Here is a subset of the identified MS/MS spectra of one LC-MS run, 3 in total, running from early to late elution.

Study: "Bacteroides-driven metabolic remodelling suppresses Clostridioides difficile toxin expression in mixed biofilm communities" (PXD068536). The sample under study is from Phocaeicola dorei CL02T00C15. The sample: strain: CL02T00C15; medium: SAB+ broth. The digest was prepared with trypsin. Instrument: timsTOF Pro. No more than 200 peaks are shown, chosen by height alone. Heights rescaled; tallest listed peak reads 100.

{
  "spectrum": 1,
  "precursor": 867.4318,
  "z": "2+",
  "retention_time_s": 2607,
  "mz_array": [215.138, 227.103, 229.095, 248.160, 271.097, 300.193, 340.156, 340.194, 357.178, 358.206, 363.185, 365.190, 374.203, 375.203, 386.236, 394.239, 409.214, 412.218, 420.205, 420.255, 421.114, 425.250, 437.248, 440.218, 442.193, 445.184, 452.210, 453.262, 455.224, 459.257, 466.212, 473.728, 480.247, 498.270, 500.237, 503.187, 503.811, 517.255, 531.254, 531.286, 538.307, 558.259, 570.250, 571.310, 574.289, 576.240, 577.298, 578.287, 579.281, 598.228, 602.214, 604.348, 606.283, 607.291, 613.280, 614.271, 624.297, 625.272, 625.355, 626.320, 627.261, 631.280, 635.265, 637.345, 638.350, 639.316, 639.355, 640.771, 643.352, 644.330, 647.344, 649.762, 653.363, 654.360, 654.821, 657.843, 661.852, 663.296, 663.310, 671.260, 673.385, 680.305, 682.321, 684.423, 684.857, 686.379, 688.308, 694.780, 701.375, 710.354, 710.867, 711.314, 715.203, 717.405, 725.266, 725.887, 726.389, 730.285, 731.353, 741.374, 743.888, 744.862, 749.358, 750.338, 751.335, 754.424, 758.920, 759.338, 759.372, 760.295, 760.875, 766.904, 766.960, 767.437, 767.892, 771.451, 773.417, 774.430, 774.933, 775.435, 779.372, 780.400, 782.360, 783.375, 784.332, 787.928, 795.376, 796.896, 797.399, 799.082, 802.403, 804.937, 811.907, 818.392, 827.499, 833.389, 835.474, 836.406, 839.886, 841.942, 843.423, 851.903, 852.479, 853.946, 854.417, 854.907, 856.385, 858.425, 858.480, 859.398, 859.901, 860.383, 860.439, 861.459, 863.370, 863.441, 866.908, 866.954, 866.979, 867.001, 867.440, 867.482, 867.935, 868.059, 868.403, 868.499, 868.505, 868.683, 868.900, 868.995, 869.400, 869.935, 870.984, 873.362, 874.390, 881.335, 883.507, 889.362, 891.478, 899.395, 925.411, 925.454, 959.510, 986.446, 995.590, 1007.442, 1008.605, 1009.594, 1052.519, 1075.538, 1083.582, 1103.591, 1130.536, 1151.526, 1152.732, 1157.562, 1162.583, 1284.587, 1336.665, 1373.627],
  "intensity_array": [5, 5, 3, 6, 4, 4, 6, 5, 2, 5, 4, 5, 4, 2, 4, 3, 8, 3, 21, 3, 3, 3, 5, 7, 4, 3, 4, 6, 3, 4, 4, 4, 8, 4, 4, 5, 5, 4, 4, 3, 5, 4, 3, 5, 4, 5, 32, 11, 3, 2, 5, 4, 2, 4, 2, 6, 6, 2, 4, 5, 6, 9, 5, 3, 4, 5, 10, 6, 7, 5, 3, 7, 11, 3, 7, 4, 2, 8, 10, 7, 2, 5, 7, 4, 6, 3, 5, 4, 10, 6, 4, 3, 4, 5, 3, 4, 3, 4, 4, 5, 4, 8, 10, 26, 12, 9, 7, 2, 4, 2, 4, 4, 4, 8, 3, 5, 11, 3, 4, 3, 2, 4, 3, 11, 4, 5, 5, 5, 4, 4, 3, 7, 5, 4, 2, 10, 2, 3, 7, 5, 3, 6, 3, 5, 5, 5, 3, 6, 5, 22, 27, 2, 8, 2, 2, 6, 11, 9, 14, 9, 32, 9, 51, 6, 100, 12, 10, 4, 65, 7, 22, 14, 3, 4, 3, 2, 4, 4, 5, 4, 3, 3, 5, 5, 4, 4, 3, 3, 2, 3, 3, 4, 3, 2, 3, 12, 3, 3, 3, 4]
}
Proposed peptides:
- GLNTGGMGSVSPVPFADK, probability 90%
Monoisotopic mass: 1732.8454 Da
Explained intensity: 9%
Bonds covered: 8 of 17
Source protein: Phosphoribosylamine--glycine ligase (purD, A0A858XTI4)
Observed mass: 1732.849 Da
Labelled peaks: {"480.247": "y4", "500.237": "b6", "577.298": "y5", "613.280": "b7-H2O", "614.271": "b7-NH3", "631.280": "b7", "688.308": "b8", "773.417": "y7", "843.423": "y8-NH3", "856.385": "b10-H2O", "858.425": "precursor-H2O^2", "860.439": "y8", "874.390": "b10", "959.510": "y9", "1103.591": "y11", "1157.562": "b13"}

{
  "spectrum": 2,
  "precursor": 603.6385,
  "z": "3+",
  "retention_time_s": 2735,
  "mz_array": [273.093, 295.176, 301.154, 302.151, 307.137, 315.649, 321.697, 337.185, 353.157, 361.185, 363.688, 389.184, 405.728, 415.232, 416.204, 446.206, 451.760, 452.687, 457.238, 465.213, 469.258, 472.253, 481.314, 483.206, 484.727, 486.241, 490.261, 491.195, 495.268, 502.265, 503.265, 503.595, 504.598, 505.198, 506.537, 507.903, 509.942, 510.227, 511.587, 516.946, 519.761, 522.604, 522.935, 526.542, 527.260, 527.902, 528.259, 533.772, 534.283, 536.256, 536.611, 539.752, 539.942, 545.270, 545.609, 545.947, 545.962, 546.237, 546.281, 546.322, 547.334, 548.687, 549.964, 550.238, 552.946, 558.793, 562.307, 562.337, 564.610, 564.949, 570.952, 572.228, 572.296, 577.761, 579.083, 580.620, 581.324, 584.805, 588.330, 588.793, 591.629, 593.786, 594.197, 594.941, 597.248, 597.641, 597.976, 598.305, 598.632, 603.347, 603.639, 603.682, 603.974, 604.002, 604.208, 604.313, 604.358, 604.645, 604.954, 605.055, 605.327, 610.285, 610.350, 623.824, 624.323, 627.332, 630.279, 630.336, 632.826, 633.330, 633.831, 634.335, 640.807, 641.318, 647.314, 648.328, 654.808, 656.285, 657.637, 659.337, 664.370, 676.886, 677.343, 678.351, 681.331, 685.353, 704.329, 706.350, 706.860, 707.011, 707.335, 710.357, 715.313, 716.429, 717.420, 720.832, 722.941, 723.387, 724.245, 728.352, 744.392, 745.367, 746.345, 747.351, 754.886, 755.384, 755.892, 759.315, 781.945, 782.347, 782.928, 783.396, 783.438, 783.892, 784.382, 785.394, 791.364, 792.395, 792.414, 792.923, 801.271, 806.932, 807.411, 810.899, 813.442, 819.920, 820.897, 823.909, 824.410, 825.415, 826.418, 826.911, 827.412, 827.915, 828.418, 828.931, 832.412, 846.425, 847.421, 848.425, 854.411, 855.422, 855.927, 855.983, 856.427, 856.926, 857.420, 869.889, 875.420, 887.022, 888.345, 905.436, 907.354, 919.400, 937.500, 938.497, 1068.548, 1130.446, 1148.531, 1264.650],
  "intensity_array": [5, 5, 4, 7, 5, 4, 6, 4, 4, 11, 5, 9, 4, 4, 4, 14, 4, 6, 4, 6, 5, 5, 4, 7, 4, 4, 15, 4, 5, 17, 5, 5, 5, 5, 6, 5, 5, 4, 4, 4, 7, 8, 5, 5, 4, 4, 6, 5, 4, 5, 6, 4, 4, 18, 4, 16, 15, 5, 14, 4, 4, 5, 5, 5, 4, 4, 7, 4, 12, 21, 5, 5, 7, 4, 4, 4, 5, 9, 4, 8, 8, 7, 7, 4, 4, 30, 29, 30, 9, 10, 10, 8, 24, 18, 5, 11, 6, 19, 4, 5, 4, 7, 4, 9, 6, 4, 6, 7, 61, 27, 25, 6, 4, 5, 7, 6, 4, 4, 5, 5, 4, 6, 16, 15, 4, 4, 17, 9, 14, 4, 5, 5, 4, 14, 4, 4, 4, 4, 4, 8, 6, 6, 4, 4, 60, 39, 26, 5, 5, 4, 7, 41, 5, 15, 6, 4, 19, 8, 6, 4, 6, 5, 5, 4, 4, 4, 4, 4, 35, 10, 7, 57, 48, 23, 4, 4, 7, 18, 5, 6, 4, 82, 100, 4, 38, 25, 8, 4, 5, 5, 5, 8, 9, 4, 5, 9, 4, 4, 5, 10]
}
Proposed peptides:
- VGSGPFPTELFDETGKK, probability 99%
Monoisotopic mass: 1807.8992 Da
Explained intensity: 49%
Bonds covered: 10 of 16
Source protein: Adenylosuccinate synthetase (purA, A0A858XJ27)
Observed mass: 1807.894 Da
Labelled peaks: {"301.154": "b4", "302.151": "GPF internal", "389.184": "SGPF internal", "469.258": "y8^2", "527.260": "b6-H2O", "533.772": "y9^2", "545.270": "b6", "597.641": "precursor-H2O^3", "597.976": "precursor-H2O^3 isotope", "598.305": "precursor-H2O^3 2nd isotope", "603.639": "precursor^3", "623.824": "y11-H2O^2", "624.323": "y11-H2O^2 isotope", "632.826": "y11^2", "633.330": "y11^2 isotope", "633.831": "y11^2 2nd isotope", "634.335": "y11^2 3rd isotope", "659.337": "y6-H2O", "677.343": "y6", "685.353": "PFPTEL internal", "706.350": "y12^2", "754.886": "y13^2", "755.384": "y13^2 isotope", "755.892": "y13^2 2nd isotope", "783.396": "y14^2", "783.892": "y14^2 isotope", "824.410": "y7", "825.415": "y7 isotope", "826.418": "y7 2nd isotope", "826.911": "y15^2", "827.412": "y15^2 isotope", "827.915": "y15^2 2nd isotope", "828.418": "y15^2 3rd isotope", "846.425": "y16-H2O^2", "854.411": "b9-H2O", "855.422": "y16^2", "855.927": "y16^2 isotope", "856.427": "y16^2 2nd isotope", "856.926": "y16^2 3rd isotope", "937.500": "y8", "1264.650": "y11"}

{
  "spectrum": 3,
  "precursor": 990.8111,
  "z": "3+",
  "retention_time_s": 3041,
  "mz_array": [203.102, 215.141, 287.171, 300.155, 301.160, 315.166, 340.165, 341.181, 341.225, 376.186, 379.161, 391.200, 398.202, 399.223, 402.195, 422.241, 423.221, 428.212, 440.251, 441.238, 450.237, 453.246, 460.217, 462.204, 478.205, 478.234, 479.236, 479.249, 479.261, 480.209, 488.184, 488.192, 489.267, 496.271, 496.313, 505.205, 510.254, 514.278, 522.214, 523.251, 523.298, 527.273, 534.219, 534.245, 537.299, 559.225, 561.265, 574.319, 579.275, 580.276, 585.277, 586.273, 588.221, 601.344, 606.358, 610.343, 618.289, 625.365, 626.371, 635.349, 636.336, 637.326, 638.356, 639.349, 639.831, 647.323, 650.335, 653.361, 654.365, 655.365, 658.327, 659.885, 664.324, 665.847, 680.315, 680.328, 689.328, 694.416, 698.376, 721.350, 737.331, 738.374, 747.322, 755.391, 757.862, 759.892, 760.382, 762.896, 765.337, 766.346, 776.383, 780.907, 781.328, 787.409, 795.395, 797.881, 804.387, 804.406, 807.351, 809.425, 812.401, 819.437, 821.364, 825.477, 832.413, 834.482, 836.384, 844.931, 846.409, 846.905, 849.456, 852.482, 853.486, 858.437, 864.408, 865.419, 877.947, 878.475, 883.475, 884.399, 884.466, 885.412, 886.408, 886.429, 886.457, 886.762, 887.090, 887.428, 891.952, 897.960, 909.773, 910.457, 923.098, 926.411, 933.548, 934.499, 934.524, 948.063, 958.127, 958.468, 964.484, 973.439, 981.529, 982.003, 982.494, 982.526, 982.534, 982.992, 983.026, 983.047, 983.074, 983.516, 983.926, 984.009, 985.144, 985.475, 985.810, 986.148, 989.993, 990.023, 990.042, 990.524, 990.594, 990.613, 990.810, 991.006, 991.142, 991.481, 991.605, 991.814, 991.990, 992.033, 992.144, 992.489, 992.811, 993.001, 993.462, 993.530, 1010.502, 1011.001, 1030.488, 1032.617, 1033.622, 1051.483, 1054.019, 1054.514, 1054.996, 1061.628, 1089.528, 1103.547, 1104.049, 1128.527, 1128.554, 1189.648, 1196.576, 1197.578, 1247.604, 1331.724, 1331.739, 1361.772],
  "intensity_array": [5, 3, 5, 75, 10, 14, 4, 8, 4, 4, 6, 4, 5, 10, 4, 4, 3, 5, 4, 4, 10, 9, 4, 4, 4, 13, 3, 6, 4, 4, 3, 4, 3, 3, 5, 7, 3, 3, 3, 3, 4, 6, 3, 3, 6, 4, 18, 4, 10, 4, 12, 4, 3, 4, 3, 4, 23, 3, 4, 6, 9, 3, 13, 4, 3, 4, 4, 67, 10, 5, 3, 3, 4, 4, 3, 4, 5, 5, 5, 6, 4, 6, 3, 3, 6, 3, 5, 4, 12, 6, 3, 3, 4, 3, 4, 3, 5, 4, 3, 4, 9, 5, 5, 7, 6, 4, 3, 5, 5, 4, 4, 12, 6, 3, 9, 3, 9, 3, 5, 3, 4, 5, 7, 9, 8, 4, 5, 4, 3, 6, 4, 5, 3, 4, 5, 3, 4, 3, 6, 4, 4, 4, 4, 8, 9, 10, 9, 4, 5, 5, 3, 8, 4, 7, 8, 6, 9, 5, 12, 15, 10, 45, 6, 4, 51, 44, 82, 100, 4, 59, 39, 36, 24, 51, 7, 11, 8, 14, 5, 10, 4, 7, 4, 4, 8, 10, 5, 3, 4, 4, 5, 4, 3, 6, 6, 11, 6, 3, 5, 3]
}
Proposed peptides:
- VSGAYTGEVSAEMVASTGAEYVILGHSER, probability 90%
Monoisotopic mass: 2969.4077 Da
Explained intensity: 33%
Bonds covered: 16 of 28
Source protein: Triosephosphate isomerase (tpiA, A0A5M5ZUY7)
Observed mass: 2969.411 Da
Labelled peaks: {"287.171": "a4", "315.166": "b4", "379.161": "SGAY internal", "391.200": "y3", "450.237": "a5", "460.217": "b5-H2O", "478.234": "b5", "479.236": "b5 isotope", "537.299": "y9^2", "561.265": "b6-H2O", "579.275": "b6", "580.276": "b6 isotope", "585.277": "y5", "618.289": "b7-H2O", "637.326": "y11^2", "665.847": "y12^2", "747.322": "b8-H2O", "759.892": "y14^2", "765.337": "b8", "766.346": "b8 isotope", "795.395": "y15^2", "844.931": "y16^2", "846.409": "b9-H2O", "864.408": "b9", "909.773": "y26^3", "910.457": "y17^2", "985.144": "precursor-NH3^3", "985.475": "precursor-NH3^3 isotope", "985.810": "precursor-NH3^3 2nd isotope", "986.148": "precursor-NH3^3 3rd isotope", "990.810": "precursor^3", "991.142": "precursor^3 isotope", "991.481": "precursor^3 2nd isotope", "991.814": "precursor^3 3rd isotope", "1010.502": "y19^2", "1011.001": "y19^2 isotope", "1054.019": "y20^2", "1054.514": "y20^2 isotope", "1103.547": "y21^2", "1104.049": "y21^2 isotope", "1196.576": "y23^2"}